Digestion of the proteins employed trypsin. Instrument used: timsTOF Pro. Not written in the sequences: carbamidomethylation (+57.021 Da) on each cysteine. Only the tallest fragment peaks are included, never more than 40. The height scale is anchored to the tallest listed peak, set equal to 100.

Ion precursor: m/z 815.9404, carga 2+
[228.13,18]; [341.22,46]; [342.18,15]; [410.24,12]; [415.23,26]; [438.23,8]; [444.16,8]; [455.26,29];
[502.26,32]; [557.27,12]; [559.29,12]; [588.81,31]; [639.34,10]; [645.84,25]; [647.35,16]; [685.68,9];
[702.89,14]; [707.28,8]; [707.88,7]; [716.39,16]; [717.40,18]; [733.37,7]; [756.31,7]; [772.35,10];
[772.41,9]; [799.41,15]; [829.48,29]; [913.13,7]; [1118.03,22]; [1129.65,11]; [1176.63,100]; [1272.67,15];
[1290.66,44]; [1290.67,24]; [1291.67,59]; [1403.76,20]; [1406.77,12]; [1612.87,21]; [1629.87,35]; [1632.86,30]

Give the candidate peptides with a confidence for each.
NIINPSYLTISPNGK, probability 0.99

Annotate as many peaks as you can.
y11 = 1176.63, b3 = 341.22, y5 = 502.26, y11^2 = 588.81, b4 = 455.26, y8 = 829.48, y4 = 415.23, y12^2 = 645.84, y12 = 1290.67, y13 = 1403.76, b2 = 228.13, y7 = 716.39, y12-H2O = 1272.67, b10 = 1129.65, b6 = 639.34, b4-NH3 = 438.23

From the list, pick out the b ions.
b2, b3, b4, b6 and b10.